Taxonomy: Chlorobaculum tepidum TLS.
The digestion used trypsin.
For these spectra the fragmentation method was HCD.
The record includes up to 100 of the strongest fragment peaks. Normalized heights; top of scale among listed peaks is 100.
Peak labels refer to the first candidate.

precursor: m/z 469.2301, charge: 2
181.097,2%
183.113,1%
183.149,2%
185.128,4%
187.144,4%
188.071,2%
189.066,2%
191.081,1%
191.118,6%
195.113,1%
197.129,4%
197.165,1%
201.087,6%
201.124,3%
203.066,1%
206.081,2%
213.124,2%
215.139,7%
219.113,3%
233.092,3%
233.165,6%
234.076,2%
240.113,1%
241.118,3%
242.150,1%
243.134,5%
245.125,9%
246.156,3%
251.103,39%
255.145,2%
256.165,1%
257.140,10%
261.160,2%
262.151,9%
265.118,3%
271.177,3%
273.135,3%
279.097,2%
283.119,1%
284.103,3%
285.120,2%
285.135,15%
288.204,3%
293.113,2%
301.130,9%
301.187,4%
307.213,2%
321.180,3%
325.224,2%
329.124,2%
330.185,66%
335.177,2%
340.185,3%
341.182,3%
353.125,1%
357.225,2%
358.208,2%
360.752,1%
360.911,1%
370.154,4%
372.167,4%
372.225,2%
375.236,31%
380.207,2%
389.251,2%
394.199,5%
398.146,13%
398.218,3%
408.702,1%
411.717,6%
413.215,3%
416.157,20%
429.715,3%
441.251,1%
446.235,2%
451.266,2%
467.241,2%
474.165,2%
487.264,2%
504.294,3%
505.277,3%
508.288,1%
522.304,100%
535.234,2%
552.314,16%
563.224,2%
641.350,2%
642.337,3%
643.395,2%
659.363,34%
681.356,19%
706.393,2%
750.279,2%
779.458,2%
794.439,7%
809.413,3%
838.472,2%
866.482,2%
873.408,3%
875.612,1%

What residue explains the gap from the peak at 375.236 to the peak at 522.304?
A gap of 147.068 fits phenylalanine (F), residue mass 147.068.

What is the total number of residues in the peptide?
The peptide has 7 residues.

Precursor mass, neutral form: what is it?
It comes to 936.446 Da, via (m/z − 1.00728) × 2.

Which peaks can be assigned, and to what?
ion	m/z
y2	262.151
y3	375.236
y4	522.304
y5	659.363
y5++	330.185
y6++	411.717
b2	279.097
b3	416.157
b4	563.224
y2-NH3	245.125
y3-H2O	357.225
y3-NH3	358.208
y4-H2O	504.294
y4-NH3	505.277
y5-H2O	641.350
y5-NH3	642.337
y5-H2O++	321.180
b3-H2O	398.146
a2	251.103
a4	535.234
internal LS-H2O	183.113
internal LS	201.124
internal FL-CO	233.165
internal HF-CO	257.140
internal FL	261.160
internal YH-CO	273.135
internal HF	285.135
internal YH	301.130
internal HFL	398.218

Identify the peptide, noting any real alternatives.
  DYHFLSR (98%)

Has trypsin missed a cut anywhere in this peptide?
No missed sites.